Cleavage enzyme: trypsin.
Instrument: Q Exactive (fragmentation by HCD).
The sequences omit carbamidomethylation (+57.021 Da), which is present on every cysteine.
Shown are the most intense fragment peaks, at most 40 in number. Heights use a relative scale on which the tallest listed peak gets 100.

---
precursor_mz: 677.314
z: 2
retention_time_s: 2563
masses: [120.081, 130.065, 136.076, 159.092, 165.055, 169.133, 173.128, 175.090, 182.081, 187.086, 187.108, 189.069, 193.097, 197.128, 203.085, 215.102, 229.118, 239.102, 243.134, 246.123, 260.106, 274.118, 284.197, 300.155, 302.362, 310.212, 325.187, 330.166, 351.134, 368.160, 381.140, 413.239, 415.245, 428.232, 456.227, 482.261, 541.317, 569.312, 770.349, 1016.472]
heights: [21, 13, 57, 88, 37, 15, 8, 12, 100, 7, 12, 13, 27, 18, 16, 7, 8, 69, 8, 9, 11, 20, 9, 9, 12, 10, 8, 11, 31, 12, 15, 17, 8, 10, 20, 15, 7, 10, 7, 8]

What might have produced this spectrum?
* MGAPVIGDSASWY, 99%

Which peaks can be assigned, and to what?
182.081 is y1 | 368.160 is y2 | 189.069 is b2 | 260.106 is b3 | 456.227 is b5 | 569.312 is b6 | 428.232 is a5 | 541.317 is a6 | 310.212 is internal-PVI | 325.187 is internal-GAPV | 482.261 is internal-PVIGD | 136.076 is imm. Y | 159.092 is imm. W

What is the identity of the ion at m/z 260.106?
The annotation at m/z 260.106 is b3, which stands for the first 3 residues (MGA), charge 1+.

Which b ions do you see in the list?
b2, b3, b5 and b6.